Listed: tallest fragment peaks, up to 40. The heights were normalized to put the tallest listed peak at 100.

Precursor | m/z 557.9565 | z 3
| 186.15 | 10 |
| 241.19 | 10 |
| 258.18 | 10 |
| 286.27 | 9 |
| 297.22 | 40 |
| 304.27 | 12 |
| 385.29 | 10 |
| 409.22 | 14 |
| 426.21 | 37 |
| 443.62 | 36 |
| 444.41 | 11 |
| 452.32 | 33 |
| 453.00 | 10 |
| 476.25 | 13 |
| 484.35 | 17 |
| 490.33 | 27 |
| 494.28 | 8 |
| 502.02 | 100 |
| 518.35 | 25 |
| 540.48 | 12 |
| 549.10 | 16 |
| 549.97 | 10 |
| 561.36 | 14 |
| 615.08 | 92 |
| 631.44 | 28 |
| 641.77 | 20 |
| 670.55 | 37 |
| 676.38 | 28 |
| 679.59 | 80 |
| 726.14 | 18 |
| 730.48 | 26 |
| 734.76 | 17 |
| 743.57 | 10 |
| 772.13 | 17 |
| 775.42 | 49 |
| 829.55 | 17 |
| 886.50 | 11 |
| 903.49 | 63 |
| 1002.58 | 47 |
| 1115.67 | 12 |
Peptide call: EGQEIIVQVDKEER [99%]
PTMs: none | Monoisotopic mass: 1670.8475 Da | Order taken from the database: K11-E12, E13-R14
Peaks accounted for: y8^2 at 502.02, y10^2 at 615.08, y11^2 at 679.59, y7 at 903.49, y6 at 775.42, y8 at 1002.58, b3-H2O at 297.22, y11-H2O^2 or b6 at 670.55, b4-H2O at 426.21, y7^2 at 452.32, y5 at 676.38, y13^2 at 772.13, y4 at 561.36, y9 at 1115.67, y2 at 304.27, y7-NH3 at 886.50, y12^2 at 743.57, b7^2 at 385.29, y2-H2O at 286.27

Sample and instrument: Experimental condition: run type: fraction series; organism: Candidatus Nanohaloarchaeum antarcticus with Halorubrum lacusprofundi (enrichment co-culture); material: cells (whole cell protein extract); extract: SDS-PAGE gel slice, in-gel trypsin digest; fraction: gel slice 95-175 kDa. The peptides result from digestion with trypsin. These spectra were measured on Orbitrap Fusion Lumos. Fragment tolerance: 0.5 m/z.